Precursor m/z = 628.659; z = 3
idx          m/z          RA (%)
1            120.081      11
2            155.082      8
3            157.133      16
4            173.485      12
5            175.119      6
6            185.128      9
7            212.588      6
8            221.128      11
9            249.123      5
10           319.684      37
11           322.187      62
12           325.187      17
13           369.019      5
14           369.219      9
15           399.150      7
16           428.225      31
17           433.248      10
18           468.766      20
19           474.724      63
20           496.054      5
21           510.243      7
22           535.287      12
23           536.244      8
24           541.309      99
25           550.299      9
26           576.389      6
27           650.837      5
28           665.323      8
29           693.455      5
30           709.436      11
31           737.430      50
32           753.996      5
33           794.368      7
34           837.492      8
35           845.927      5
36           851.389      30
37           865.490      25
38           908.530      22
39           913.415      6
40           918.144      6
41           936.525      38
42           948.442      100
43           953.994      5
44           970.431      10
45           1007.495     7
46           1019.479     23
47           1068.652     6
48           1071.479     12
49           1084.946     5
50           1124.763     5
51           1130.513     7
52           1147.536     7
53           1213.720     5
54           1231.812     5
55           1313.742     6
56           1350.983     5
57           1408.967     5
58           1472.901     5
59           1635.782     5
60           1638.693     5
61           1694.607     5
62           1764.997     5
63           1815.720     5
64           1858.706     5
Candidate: RVGDLPVQAPGEDLDFR
How sure: 99%
Modified residues: none
Formula: C82H130N24O27
Matched intensity: 75%
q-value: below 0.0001
Ions assigned: 948.442 is y8; 541.309 is b5; 474.724 is y8 2+; 322.187 is y2; 737.430 is b7; 936.525 is b9; 319.684 is b6 2+; 428.225 is b4; 851.389 is y7; 865.490 is b8; 1019.479 is y9; 908.530 is a9; 468.766 is b9 2+; 325.187 is internal PVQ; 709.436 is a7; 120.081 is b2-NH3 2+; 433.248 is b8 2+; 369.219 is b7 2+; 550.299 is y4; 155.082 is internal PG; 665.323 is y5; 837.492 is a8; 794.368 is y6; 399.150 is internal PGED; 1130.513 is y10-NH3; 1147.536 is y10; 510.243 is y9 2+; 175.119 is y1

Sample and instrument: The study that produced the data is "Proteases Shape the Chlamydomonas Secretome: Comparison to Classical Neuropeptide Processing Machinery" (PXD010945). Taxonomy: Chlamydomonas reinhardtii. Experimental condition: material: soluble secretome of mating gametes; extract: SDS-PAGE gel slice, tryptic digest. The sample was digested using trypsin. The experiment used Orbitrap Fusion as its mass spectrometer.